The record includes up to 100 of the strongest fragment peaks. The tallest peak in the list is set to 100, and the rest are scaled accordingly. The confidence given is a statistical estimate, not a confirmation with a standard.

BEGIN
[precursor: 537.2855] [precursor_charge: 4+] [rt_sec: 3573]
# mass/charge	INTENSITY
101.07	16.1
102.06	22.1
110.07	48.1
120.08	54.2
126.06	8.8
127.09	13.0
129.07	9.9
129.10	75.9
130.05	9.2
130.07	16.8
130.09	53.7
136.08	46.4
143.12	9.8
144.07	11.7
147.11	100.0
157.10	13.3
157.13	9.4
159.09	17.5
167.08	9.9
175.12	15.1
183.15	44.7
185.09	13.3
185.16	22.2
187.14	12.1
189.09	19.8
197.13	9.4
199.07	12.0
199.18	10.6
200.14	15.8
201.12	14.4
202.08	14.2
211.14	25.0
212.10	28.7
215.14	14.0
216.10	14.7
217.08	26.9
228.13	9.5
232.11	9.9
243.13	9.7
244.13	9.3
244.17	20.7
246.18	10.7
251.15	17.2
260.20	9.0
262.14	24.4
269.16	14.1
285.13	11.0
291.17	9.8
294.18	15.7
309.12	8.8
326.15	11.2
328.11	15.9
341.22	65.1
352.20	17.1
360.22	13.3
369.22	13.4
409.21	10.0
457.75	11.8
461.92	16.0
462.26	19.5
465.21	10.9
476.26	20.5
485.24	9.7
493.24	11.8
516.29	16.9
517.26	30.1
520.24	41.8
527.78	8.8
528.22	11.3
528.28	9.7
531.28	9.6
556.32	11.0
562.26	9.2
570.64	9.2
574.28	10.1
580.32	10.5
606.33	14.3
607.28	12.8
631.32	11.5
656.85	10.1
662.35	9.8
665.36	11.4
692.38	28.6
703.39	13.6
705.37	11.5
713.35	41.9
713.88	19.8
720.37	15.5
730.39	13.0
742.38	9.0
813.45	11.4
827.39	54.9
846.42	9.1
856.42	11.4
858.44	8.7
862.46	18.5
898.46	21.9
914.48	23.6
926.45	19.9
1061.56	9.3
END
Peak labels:
- 147.11: y1 +K
- 244.17: y2 +P
- 341.22: y3 +P
- 703.39: y6 +PHQ
- 352.20: y6++
- 914.48: y8 +PN
- 457.75: y8++
- 1061.56: y9 +F
- 531.28: y9++
- 692.38: y12++ +PPK
- 461.92: y12+++
- 898.46: y16++
- 157.10: b1 +(+43.01)-L
- 665.36: b12++
- 130.09: y1-NH3
- 631.32: b6-H2O
- 129.10: a1
- 326.15: internal PNN
- 493.24: internal PPSPN
- 574.28: internal PNPHQ
- 607.28: internal PPSPNN
- 101.07: imm Q
- 110.07: imm H
- 120.08: imm F
- 462.26: y12+++ M+1
Interpretation: (+43.01)-LPPSPNNPPKFPNPHQPPK 98%
Formula: C99H148N28O26 | Mass error: +0.4 ppm | Bond coverage: 10 of 18 | Protein: Mucin-7 (MUC7, Q8TAX7) | Position in protein: 74-92 | Species: Homo sapiens | Neutral mass: 2145.113 Da | Order not shown by the fragments: S4-N7, P8-K10, P14-Q16

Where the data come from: The sample was prepared from Homo sapiens. Conditions of this sample: material: saliva; clinical group: healthy; fraction: 6. The proteins underwent trypsin digestion. The data were collected using HCD fragmentation.